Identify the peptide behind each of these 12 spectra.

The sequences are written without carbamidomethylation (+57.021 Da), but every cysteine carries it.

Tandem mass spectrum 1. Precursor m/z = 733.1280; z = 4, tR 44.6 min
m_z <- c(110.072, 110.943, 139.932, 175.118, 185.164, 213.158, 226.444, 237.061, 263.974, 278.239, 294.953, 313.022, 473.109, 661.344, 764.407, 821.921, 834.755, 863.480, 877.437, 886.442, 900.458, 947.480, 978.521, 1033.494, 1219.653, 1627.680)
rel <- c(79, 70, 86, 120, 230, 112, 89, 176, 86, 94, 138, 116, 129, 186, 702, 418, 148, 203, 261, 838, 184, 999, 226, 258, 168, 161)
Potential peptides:
  VIQPHGGGSNPLEGTQHLQDVPYVMVR via the M+1 peak (0.90)
Organism: Homo sapiens; Residues whose order the peaks leave open: V1-I2, Q3-N10, P11-L12, G14-H17, L18-Q19, P22-V26
Peak annotations: {"110.072": "imm H", "175.118": "y1+", "185.164": "a2+", "213.158": "b2+", "661.344": "y17+++", "764.407": "y6+", "821.921": "y14++", "863.480": "y7+", "877.437": "y15-H2O++", "886.442": "y15++", "947.480": "b10+", "978.521": "y8+", "1033.494": "b20++", "1219.653": "y10+"}

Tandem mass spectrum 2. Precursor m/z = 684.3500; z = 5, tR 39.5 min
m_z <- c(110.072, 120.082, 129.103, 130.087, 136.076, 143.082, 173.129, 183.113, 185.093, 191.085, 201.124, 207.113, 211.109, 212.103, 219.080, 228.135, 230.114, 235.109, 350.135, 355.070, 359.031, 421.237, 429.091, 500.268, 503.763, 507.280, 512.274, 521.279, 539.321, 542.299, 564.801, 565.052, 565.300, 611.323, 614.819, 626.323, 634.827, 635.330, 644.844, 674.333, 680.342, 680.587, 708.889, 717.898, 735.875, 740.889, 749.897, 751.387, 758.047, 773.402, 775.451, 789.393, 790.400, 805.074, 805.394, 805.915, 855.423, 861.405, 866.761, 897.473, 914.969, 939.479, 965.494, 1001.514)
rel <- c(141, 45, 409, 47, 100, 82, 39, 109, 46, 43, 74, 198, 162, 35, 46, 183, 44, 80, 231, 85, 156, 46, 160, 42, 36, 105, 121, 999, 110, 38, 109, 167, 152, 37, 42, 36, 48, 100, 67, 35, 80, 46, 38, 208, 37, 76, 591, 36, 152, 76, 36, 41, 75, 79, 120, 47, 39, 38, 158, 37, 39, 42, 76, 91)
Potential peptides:
  LNSEGKLEQTVSMATTTQPM[Oxidation]TQHLHVTYKK (0.90)
Organism: Homo sapiens; Residues whose order the peaks leave open: L1-N2, S3-Q9, V11-A14, T16-Q18, P19-L24, H25-V26, T27-K30
Peak annotations: {"110.072": "imm H", "129.103": "y1-H2O+", "130.087": "y1-NH3+", "136.076": "imm Y", "211.109": "b2-NH3+", "228.135": "b2+", "421.237": "y3-NH3+", "500.268": "b9++", "539.321": "y4+", "611.323": "b6-H2O+", "634.827": "b12-H2O++", "635.330": "b12-NH3++", "717.898": "y12-CH4SO++", "735.875": "b14-H2O++", "740.889": "y12-H2O++", "749.897": "y12++", "773.402": "y20+++", "775.451": "y6+", "914.969": "y15++", "965.494": "y16++"}

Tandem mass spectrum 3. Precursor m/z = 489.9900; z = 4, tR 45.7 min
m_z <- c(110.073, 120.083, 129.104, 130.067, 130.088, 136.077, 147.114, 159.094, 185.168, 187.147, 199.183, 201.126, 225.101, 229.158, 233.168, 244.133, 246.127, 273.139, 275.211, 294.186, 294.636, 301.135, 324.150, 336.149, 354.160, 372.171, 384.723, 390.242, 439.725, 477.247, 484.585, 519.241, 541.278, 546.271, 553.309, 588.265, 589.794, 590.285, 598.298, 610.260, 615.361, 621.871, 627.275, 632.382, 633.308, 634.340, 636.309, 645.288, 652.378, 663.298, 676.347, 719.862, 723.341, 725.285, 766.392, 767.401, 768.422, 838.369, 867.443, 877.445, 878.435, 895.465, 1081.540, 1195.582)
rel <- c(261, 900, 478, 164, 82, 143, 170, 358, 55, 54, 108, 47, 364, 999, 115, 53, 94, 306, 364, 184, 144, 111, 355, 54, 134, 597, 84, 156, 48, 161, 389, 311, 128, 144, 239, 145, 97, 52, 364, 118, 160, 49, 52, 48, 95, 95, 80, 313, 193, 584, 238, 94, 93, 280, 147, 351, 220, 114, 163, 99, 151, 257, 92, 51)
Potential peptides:
  HSFFSGVNWQDVYDKK (0.99)
Organism: Homo sapiens; Residues whose order the peaks leave open: H1-S2
Peak annotations: {"110.073": "imm H", "120.083": "imm F", "129.104": "y1-H2O+", "130.088": "y1-NH3+", "136.077": "imm Y", "147.114": "y1+", "159.094": "imm W", "225.101": "b2+", "244.133": "internal DK", "273.139": "internal NW-CO", "275.211": "y2+", "294.636": "b5-H2O++", "301.135": "internal NW", "354.160": "b3-H2O+", "372.171": "b3+", "390.242": "y3+", "439.725": "y7-NH3++", "519.241": "b4+", "541.278": "y8++", "553.309": "y4+", "588.265": "b5-H2O+", "598.298": "y9++", "645.288": "b6-H2O+", "652.378": "y5+", "663.298": "b6+", "676.347": "y11++", "719.862": "y12++", "767.401": "y6+", "877.445": "y7-H2O+", "878.435": "y7-NH3+", "895.465": "y7+", "1081.540": "y8+", "1195.582": "y9+"}

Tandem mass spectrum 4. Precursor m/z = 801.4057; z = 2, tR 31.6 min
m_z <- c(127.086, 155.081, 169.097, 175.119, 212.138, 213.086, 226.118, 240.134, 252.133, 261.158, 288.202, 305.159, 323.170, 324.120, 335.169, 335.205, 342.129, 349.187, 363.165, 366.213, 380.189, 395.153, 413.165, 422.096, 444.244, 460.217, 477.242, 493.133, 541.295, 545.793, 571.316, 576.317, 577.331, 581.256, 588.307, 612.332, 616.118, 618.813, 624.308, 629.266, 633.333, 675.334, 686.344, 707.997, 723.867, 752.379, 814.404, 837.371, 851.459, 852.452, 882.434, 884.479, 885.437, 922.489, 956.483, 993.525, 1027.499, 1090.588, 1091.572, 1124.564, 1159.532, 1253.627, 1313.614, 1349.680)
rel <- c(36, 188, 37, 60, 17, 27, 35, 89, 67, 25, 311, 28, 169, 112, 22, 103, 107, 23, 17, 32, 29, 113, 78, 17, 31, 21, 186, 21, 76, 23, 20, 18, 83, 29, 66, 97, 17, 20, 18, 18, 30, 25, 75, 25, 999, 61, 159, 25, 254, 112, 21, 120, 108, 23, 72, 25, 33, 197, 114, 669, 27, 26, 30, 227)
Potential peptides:
  PGPPQPAAAPEGQDLR via the M+1 peak (0.90)
Organism: Homo sapiens; Residues whose order the peaks leave open: P10-E11, G12-D14
Peak annotations: {"127.086": "a2+", "155.081": "b2+", "169.097": "internal PA", "175.119": "y1+", "226.118": "internal PQ", "240.134": "internal PAA", "252.133": "b3+", "288.202": "y2+", "323.170": "internal PPQ", "349.187": "b4+", "380.189": "internal GPPQ", "460.217": "b5-NH3+", "477.242": "b5+", "588.307": "y5+", "675.334": "y13++", "723.867": "y14++", "752.379": "y15++", "814.404": "y7+", "885.437": "y8+", "956.483": "y9+", "1027.499": "y10+", "1124.564": "y11+", "1313.614": "b14+", "1349.680": "y13+"}

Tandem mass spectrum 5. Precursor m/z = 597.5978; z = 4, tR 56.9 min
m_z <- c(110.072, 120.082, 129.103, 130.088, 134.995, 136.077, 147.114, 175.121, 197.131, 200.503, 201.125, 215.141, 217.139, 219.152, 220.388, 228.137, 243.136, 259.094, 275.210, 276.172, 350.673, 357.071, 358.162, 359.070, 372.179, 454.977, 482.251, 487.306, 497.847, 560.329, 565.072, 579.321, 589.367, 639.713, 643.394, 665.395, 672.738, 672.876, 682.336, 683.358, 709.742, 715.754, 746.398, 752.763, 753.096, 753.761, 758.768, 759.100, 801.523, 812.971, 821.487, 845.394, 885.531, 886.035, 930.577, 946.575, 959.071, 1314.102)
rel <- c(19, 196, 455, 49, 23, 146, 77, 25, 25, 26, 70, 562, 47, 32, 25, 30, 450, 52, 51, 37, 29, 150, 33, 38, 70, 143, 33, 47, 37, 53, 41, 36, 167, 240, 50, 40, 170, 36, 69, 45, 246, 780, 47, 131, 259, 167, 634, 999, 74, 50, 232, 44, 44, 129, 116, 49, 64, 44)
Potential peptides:
  IEEVFKEVQNLKEIVNSLKK (0.99)
Organism: Homo sapiens; Residues whose order the peaks leave open: E7-Q9, N10-K12, I14-V15, N16-L18
Peak annotations: {"120.082": "imm F", "129.103": "y1-H2O+", "130.088": "y1-NH3+", "147.114": "y1+", "197.131": "y5+++", "201.125": "internal SL", "215.141": "a2+", "228.137": "internal VQ", "243.136": "b2+", "259.094": "internal EE", "275.210": "y2+", "276.172": "internal FK", "358.162": "internal EEV", "372.179": "b3+", "589.367": "y5+", "639.713": "y16+++", "643.394": "y11++", "672.738": "y17+++", "715.754": "y18+++", "758.768": "y19+++", "759.100": "y19+++ isotope", "801.523": "y7+", "812.971": "y14-NH3++", "821.487": "y14++", "885.531": "y15++", "930.577": "y8+", "959.071": "y16++"}

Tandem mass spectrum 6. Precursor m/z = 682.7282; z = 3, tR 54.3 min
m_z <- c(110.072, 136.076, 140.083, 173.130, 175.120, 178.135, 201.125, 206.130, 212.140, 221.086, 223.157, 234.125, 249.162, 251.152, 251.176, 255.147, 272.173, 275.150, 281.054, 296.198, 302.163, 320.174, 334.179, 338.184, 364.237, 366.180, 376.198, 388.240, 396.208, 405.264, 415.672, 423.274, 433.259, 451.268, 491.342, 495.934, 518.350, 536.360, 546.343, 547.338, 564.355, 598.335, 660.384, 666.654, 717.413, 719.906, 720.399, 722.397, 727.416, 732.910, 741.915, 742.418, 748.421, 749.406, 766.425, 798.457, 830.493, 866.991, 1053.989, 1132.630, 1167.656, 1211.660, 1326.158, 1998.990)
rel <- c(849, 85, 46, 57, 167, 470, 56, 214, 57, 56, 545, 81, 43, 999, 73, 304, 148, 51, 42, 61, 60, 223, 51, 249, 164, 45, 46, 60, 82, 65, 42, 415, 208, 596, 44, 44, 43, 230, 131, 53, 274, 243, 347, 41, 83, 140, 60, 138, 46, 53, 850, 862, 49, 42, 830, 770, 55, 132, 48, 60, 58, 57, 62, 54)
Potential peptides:
  LSLHLYGLGGLRPAPGATPR (0.90)
Organism: Homo sapiens; Residues whose order the peaks leave open: L1-S2, G7-R12, P13-A14, P15-T18
Peak annotations: {"110.072": "imm H", "136.076": "imm Y", "173.130": "a2+", "175.120": "y1+", "201.125": "b2+", "223.157": "internal LH-CO", "251.152": "internal LH", "255.147": "y2-NH3+", "272.173": "y2+", "296.198": "b3-H2O+", "320.174": "internal SLH-H2O", "334.179": "internal LYG", "338.184": "internal SLH", "364.237": "internal LHL", "423.274": "a4+", "433.259": "b4-H2O+", "451.268": "b4+", "536.360": "a5+", "546.343": "b5-H2O+", "564.355": "b5+", "598.335": "y6+", "660.384": "y14++", "727.416": "b6+", "732.910": "y15-H2O++", "741.915": "y15++", "742.418": "y15++ isotope", "748.421": "y8-H2O+", "766.425": "y8+", "798.457": "y16++", "866.991": "y17++", "1132.630": "y12-NH3+"}

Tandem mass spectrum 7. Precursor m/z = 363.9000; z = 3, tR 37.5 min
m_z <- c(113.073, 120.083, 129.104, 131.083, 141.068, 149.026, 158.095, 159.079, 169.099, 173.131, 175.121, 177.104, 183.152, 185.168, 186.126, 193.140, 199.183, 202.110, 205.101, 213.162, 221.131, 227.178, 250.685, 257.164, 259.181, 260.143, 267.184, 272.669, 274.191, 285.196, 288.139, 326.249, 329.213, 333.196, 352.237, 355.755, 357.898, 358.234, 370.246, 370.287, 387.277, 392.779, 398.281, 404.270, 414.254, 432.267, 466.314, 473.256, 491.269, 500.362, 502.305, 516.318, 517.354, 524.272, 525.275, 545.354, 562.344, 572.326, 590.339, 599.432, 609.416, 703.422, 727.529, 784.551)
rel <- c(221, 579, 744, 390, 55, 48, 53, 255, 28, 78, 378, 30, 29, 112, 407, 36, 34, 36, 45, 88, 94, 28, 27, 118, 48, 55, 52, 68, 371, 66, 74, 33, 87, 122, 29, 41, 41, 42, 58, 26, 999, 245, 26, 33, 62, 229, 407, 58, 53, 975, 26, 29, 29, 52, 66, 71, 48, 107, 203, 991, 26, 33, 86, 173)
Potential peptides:
  GTFGKVILVR (0.99)
Residues whose order the peaks leave open: G1-T2
Peak annotations: {"120.083": "imm F", "131.083": "a2+", "141.068": "b2-H2O+", "158.095": "y1-NH3+", "159.079": "b2+", "175.121": "y1+", "177.104": "internal FG-CO", "185.168": "internal VI-CO", "186.126": "internal GK", "199.183": "internal IL-CO", "205.101": "internal FG", "213.162": "internal VI", "227.178": "internal IL", "250.685": "y4++", "257.164": "y2-NH3+", "274.191": "y2+", "285.196": "internal GKV", "288.139": "b3-H2O+", "326.249": "internal VIL", "333.196": "internal FGK", "355.755": "y6-NH3++", "357.898": "precursor-H2O+++", "358.234": "precursor-H2O+++ isotope", "370.246": "y3-NH3+", "387.277": "y3+", "392.779": "y7++", "398.281": "internal GKVI", "432.267": "internal FGKV", "466.314": "y8++", "473.256": "b5-H2O+", "491.269": "b5+", "500.362": "y4+", "562.344": "a6+", "572.326": "b6-H2O+", "590.339": "b6+", "599.432": "y5+", "703.422": "b7+", "727.529": "y6+", "784.551": "y7+"}

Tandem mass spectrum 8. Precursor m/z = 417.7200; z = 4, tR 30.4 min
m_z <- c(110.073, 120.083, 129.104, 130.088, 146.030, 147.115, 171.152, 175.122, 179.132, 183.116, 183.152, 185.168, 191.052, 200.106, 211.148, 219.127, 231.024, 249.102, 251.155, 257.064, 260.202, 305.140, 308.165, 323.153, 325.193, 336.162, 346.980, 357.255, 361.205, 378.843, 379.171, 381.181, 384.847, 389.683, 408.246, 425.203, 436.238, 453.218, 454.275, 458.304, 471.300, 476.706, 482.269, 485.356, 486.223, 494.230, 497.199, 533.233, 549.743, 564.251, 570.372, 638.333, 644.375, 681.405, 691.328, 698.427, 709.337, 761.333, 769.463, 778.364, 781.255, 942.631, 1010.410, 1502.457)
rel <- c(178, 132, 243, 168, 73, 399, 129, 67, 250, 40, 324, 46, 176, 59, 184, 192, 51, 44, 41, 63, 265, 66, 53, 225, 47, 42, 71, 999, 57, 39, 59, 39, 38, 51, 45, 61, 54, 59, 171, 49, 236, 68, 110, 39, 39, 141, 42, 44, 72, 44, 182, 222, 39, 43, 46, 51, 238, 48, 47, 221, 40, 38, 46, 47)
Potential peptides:
  [Carbamyl]-GQHLSDAFAQVNPLK (0.99)
Organism: Homo sapiens; Residues whose order the peaks leave open: G1-F8
Peak annotations: {"110.073": "imm H", "120.083": "imm F", "129.104": "y1-H2O+", "130.088": "y1-NH3+", "147.115": "y1+", "179.132": "y3++", "183.152": "internal PL-CO", "200.106": "internal AQ", "211.148": "internal PL", "251.155": "internal HL", "260.202": "y2+", "325.193": "internal NPL", "357.255": "y3+", "453.218": "internal HLSD", "454.275": "y4-NH3+", "471.300": "y4+", "570.372": "y5+", "681.405": "y6-NH3+", "698.427": "y6+", "769.463": "y7+"}

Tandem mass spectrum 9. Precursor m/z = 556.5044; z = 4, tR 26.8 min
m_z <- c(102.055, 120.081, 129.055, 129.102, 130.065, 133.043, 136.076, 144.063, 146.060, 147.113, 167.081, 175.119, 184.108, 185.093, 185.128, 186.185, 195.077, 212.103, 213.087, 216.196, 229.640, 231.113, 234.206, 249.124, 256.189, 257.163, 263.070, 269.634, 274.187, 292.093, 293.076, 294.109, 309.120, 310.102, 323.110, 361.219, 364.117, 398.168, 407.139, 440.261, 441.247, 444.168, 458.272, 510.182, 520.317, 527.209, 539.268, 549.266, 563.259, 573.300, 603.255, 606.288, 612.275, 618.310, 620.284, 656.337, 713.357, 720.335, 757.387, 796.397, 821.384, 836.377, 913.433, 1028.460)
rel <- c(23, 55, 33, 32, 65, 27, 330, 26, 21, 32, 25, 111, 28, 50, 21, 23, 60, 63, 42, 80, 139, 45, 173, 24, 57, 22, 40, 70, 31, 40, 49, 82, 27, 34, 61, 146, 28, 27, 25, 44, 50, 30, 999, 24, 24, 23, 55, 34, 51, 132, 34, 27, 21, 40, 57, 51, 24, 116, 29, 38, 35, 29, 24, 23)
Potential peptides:
  NPDAEIRPWCYTM[Oxidation]DPSVR (0.99)
Organism: Homo sapiens; Residues whose order the peaks leave open: N1-P2, D3-A4, I6-R7, P8-C10
Peak annotations: {"102.055": "imm E", "133.043": "imm C(cam)", "136.076": "imm Y", "167.081": "internal PS-H2O", "175.119": "y1+", "184.108": "a2+", "185.093": "internal PS", "195.077": "b2-NH3+", "212.103": "b2+", "213.087": "internal PD", "229.640": "y4++", "257.163": "y2-NH3+", "263.070": "internal M[Oxidation]D", "274.187": "y2+", "309.120": "b3-H2O+", "310.102": "b3-NH3+", "361.219": "y3+", "364.117": "internal TM[Oxidation]D", "398.168": "b4+", "440.261": "y4-H2O+", "441.247": "y4-NH3+", "444.168": "internal PWC", "458.272": "y4+", "510.182": "b5-NH3+", "527.209": "b5+", "573.300": "y5+", "620.284": "b10++", "656.337": "y6-CH4SO+", "720.335": "y6+", "757.387": "y7-CH4SO+", "796.397": "b7+", "821.384": "y7+"}

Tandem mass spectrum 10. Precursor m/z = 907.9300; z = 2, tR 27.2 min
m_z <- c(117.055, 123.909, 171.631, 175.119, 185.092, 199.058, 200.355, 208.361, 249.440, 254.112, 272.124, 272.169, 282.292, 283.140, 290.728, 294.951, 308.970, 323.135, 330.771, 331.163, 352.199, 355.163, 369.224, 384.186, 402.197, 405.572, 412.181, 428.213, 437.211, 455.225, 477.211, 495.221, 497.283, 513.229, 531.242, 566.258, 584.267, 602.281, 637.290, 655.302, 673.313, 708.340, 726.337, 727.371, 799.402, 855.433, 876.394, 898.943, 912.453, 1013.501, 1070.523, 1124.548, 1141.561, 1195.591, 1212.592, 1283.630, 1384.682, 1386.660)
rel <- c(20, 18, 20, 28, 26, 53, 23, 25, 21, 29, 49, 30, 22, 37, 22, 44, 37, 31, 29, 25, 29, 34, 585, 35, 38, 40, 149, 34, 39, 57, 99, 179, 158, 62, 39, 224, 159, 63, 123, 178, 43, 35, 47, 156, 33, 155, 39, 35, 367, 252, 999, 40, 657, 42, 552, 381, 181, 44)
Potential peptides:
  EAAGTTAAAGTGGATEQPPR via the M+1 peak (0.90)
Organism: Homo sapiens; Residues whose order the peaks leave open: E1-A3, G4-T5, G13-A14, T15-E16
Peak annotations: {"175.119": "y1+", "254.112": "b3-H2O+", "272.124": "b3+", "272.169": "y2+", "331.163": "internal AGTT", "352.199": "y3-NH3+", "355.163": "internal EQP", "369.224": "y3+", "412.181": "b5-H2O+", "497.283": "y4+", "513.229": "b6-H2O+", "531.242": "b6+", "584.267": "b7-H2O+", "602.281": "b7+", "655.302": "b8-H2O+", "673.313": "b8+", "726.337": "b9-H2O+", "727.371": "y6+", "855.433": "y8+", "912.453": "y9+", "1013.501": "y10+", "1070.523": "y11+", "1141.561": "y12+", "1212.592": "y13+", "1283.630": "y14+", "1384.682": "y15+"}

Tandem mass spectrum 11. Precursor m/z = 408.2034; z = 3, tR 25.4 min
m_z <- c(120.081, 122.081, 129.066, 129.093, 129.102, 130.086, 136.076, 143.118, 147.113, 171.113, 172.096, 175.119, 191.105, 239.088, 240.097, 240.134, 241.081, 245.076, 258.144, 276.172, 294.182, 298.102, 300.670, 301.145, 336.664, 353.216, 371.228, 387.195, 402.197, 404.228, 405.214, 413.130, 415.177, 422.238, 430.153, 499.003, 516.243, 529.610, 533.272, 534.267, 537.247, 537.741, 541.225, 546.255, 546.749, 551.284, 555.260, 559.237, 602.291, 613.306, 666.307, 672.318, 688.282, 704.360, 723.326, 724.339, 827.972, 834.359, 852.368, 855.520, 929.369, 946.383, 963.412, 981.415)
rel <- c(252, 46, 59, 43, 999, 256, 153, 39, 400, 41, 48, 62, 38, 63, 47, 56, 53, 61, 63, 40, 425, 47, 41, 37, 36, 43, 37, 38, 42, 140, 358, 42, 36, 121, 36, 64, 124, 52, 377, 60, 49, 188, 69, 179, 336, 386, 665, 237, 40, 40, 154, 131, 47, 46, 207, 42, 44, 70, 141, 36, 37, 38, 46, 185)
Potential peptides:
  LKEEGN[Deamidated]EQFK (0.99)
Organism: Homo sapiens; Residues whose order the peaks leave open: none
Peak annotations: {"120.081": "imm F", "129.102": "y1-H2O+", "130.086": "y1-NH3+", "147.113": "y1+", "240.134": "internal KE-H2O", "245.076": "internal N[Deamidated]E", "258.144": "internal KE", "276.172": "y2-H2O+", "294.182": "y2+", "336.664": "b6++", "353.216": "b3-H2O+", "371.228": "b3+", "402.197": "precursor-H2O+++", "404.228": "y3-H2O+", "405.214": "y3-NH3+", "422.238": "y3+", "430.153": "internal GN[Deamidated]EQ", "533.272": "y4-H2O+", "546.255": "y9-H2O++", "546.749": "y9-NH3++", "551.284": "y4+", "555.260": "y9++", "666.307": "y5+", "672.318": "b6+", "723.326": "y6+", "834.359": "y7-H2O+", "852.368": "y7+", "963.412": "y8-H2O+", "981.415": "y8+"}

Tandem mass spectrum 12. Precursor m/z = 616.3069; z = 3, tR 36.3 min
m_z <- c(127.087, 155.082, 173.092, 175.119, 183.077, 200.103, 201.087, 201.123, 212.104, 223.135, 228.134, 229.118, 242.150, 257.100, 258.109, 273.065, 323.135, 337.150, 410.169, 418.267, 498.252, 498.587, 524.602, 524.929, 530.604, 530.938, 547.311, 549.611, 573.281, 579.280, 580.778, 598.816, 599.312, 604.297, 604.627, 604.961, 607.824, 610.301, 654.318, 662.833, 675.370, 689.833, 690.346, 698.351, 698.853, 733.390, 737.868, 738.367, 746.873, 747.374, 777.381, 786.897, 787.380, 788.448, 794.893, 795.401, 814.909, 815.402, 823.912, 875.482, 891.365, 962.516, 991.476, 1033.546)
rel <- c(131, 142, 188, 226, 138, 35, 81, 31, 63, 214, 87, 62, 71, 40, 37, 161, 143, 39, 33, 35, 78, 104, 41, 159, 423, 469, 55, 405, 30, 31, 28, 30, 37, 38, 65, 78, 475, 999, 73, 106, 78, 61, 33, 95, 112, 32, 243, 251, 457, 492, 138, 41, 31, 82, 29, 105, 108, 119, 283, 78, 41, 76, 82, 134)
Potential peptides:
  EAGPPAFYRPNSDNRR (0.90)
Organism: Homo sapiens; Residues whose order the peaks leave open: E1-A2, F7-D13, N14-R15
Peak annotations: {"127.087": "internal GP-CO", "155.082": "internal GP", "173.092": "a2+", "175.119": "y1+", "183.077": "b2-H2O+", "201.087": "b2+", "212.104": "internal PN", "223.135": "y3++", "258.109": "b3+", "337.150": "b4-H2O+", "530.604": "y13+++", "530.938": "y13+++ isotope", "549.611": "y14+++", "580.778": "y9-NH3++", "610.301": "precursor-H2O+++", "654.318": "y10-NH3++", "662.833": "y10++", "689.833": "y11-NH3++", "698.351": "y11++", "698.853": "y11++ isotope", "737.868": "y12-H2O++", "738.367": "y12-NH3++", "746.873": "y12++", "747.374": "y12++ isotope", "795.401": "y13++", "814.909": "y14-H2O++", "815.402": "y14-NH3++", "823.912": "y14++"}

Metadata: Taxonomy: Homo sapiens. The protein sample was treated with trypsin for digestion. Which fragmentation method? HCD.